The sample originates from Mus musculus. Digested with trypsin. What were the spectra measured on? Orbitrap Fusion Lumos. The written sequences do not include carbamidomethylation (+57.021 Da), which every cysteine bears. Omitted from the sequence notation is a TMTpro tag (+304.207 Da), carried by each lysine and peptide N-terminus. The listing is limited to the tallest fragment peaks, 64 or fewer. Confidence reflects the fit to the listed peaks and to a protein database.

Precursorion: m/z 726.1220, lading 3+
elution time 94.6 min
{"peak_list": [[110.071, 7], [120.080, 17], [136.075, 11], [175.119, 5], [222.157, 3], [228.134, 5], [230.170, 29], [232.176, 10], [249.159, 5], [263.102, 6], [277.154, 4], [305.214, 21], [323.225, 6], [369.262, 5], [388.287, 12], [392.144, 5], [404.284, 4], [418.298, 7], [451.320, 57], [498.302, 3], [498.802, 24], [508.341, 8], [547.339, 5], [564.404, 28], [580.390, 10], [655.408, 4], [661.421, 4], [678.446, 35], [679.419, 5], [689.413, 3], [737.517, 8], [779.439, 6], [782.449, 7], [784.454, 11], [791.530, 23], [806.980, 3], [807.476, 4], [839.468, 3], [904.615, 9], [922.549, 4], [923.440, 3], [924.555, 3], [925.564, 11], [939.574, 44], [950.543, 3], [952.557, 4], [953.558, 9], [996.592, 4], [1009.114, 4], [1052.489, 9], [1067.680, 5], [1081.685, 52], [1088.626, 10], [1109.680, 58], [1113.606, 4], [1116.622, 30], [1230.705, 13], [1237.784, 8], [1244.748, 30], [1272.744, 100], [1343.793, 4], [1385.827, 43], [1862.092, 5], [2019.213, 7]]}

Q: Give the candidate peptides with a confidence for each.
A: KSDGIYIINLK (confident)

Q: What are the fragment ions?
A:
ion	m/z
imm Y	136.075
int(IN)	228.134
int(IY-CO)	249.159
int(IY)	277.154
cleaved tag	305.214
b1^2	369.262
y1	451.320
b4^2	498.802
y2	564.404
y3-NH3	661.421
y3	678.446
b1	737.517
y4	791.530
b9^2	806.980
b9^2 iso1	807.476
y5	904.615
b3-NH3	922.549
b3	939.574
b4	996.592
y6	1067.680
a5	1081.685
b5	1109.680
y8	1237.784
a6	1244.748
b6	1272.744
b7	1385.827

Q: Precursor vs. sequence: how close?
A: Calculation gives m/z 726.1222, hence an error of -0.3 ppm.

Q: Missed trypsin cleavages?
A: Missed sites: 1, after K1.

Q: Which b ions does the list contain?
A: b1, b3, b4, b5, b6, b7 and b9.